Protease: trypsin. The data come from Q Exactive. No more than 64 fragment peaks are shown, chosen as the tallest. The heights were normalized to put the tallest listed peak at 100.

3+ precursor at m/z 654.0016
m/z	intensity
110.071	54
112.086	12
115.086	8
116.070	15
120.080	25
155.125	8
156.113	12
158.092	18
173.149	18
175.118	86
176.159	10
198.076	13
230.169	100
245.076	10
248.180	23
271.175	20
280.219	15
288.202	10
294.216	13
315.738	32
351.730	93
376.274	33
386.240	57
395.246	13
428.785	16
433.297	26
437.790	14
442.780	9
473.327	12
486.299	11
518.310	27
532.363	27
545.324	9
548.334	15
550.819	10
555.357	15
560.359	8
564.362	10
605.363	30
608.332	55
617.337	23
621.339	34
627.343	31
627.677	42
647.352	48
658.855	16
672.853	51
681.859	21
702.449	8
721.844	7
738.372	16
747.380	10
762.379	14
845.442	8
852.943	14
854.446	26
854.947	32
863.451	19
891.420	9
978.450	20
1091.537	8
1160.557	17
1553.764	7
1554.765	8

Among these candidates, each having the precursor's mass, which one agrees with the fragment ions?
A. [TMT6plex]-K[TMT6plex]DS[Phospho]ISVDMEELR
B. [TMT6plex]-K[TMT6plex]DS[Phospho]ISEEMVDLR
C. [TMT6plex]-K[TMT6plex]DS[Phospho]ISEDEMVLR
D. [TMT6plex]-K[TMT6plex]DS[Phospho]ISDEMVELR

Choice C, [TMT6plex]-K[TMT6plex]DS[Phospho]ISEDEMVLR. A count of matched b and y ions gives 8 for A, 9 for B, 12 for C and 9 for D.

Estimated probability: 99%
Assigned peaks:
y1: 175.118
y2: 288.202
y4: 518.310
y5: 647.352
y6: 762.379
y7: 891.420
y8: 978.450
y9: 1091.537
b1^2: 294.216
b2: 702.449
b2^2: 351.730
b8^2: 721.844
y1-17: 158.092
y2-17: 271.175
y10-98: 1160.557
b3-98^2: 386.240
b4-98^2: 442.780
b5-98^2: 486.299
b6-98^2: 550.819
b7-98^2: 608.332
b8-98^2: 672.853
b9-98^2: 738.372
precursor-98^3: 621.339
int(ED): 245.076
imm(R-17): 112.086
whole tag: 230.169